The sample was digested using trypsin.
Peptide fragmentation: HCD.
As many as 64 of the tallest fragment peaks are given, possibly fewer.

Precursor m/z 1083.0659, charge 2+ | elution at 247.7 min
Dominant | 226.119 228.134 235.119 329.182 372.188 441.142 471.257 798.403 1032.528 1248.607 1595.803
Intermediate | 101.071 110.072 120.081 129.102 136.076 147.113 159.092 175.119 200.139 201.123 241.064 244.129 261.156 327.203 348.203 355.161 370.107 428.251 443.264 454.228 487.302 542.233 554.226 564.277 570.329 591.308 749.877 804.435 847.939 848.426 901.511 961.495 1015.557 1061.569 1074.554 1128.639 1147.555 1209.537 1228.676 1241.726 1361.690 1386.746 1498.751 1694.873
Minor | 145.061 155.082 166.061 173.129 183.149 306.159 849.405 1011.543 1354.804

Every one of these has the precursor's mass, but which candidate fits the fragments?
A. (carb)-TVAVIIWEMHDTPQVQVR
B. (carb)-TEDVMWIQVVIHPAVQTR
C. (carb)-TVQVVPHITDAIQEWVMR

C. Matched b and y ions by option: 4 for A, 2 for B and 20 for C.

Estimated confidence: 99%
Ions assigned: 101.071 (Q immonium), 110.072 (H immonium), 145.061 (b1+), 159.092 (W immonium), 175.119 (y1+), 200.139 (VQ-CO internal), 226.119 (b2-H2O+), 228.134 (VQ internal), 235.119 (PH internal), 244.129 (b2+), 306.159 (y2+), 327.203 (VQV internal), 348.203 (PHI internal), 355.161 (b3-NH3+), 372.188 (b3+), 443.264 (a4+), 454.228 (b4-NH3+), 471.257 (b4+), 564.277 (PHITD internal), 570.329 (b5+), 591.308 (y4+), 749.877 (y12++), 798.403 (y13++), 804.435 (b7+), 847.939 (y14++), 961.495 (y7+), 1032.528 (y8+), 1074.554 (precursor-NH3++), 1147.555 (y9+), 1248.607 (y10+), 1361.690 (y11+), 1498.751 (y12+), 1595.803 (y13+), 1694.873 (y14+)